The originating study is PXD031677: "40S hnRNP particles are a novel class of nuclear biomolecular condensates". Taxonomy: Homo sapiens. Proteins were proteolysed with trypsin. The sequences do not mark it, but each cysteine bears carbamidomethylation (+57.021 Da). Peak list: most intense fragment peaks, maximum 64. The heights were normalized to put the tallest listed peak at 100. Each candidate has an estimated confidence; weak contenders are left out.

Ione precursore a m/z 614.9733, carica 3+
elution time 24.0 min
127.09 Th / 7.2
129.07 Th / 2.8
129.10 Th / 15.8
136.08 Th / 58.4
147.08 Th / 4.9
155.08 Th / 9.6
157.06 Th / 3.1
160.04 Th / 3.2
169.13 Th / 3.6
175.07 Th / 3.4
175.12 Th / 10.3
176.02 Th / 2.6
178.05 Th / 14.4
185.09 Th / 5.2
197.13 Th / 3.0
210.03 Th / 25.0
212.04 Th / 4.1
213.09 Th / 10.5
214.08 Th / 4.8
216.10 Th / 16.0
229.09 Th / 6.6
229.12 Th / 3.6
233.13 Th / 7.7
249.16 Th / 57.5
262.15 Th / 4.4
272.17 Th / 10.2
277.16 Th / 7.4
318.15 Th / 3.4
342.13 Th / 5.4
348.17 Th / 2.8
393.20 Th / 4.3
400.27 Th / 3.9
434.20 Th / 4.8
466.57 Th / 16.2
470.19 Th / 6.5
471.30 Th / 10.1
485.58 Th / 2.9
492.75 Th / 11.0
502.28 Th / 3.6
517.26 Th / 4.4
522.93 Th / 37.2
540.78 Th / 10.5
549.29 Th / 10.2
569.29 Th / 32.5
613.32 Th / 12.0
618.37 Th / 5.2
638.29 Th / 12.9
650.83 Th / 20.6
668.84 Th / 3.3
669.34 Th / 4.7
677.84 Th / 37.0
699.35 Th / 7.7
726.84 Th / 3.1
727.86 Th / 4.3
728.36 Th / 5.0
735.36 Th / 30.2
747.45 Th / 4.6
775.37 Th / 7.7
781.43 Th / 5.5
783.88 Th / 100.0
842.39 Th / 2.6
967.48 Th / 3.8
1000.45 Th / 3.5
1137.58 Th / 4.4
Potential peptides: {"YIPDEQIAQGPENGRR": "very strong"}
Elemental formula: C78H123N25O27 | Theoretical neutral mass: 1841.9020 Da | Precursor error: -2.1 ppm | Share of listed intensity explained: 60% | Backbone bonds with an ion: 9 of 15 | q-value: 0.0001 | Organism: Homo sapiens
Assigned peaks:
175.12 → y1
502.28 → y4
393.20 → y7²⁺
492.75 → y9²⁺
549.29 → y10²⁺
613.32 → y11²⁺
677.84 → y12²⁺
735.36 → y13²⁺
783.88 → y14²⁺
522.93 → y14³⁺
277.16 → b2
540.78 → y10-NH3²⁺
668.84 → y12-H2O²⁺
669.34 → y12-NH3²⁺
726.84 → y13-NH3²⁺
775.37 → y14-NH3²⁺
842.39 → b7-NH3
249.16 → a2
127.09 → GP-CO internal
155.08 → GP internal
185.09 → PD-CO internal
213.09 → PD internal
342.13 → PDE internal
470.19 → PDEQ internal
136.08 → imm(Y)